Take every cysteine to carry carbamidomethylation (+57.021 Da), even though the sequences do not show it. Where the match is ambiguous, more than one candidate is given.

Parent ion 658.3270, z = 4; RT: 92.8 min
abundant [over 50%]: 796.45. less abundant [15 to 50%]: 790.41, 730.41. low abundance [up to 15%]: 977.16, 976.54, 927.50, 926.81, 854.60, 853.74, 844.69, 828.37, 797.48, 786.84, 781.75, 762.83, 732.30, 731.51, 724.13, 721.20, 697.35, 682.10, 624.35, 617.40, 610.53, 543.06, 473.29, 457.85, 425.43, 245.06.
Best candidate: RVTQRASDAVYDVEDFVHVPTPE (confident, 99%)
Modified residues: none; Formula: C115H176N32O39; Theoretical neutral mass: 2629.2772 Da; Precursor mass error: +0.6 ppm; Matched intensity: 39%; Bond coverage: 6 of 22; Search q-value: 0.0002; Protein match: Probable lysophospholipase 2 (plb2, Q9UTH5)
Annotation: y2 (245.06), b10 2+ (543.06), b12 2+ (682.10), b15 2+ (853.74), b18 3+ (697.35), b19 3+ (730.41), b15-H2O 2+ (844.69), b21-H2O 3+ or b21-NH3 3+ (790.41)

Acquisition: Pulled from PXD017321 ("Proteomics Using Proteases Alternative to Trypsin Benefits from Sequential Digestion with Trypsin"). The sample under study is from Schizosaccharomyces pombe OY26. Acquisition details: instrument LTQ Orbitrap Elite, fragmentation CID. Low-resolution MS/MS; allow 0.5 m/z on fragment masses.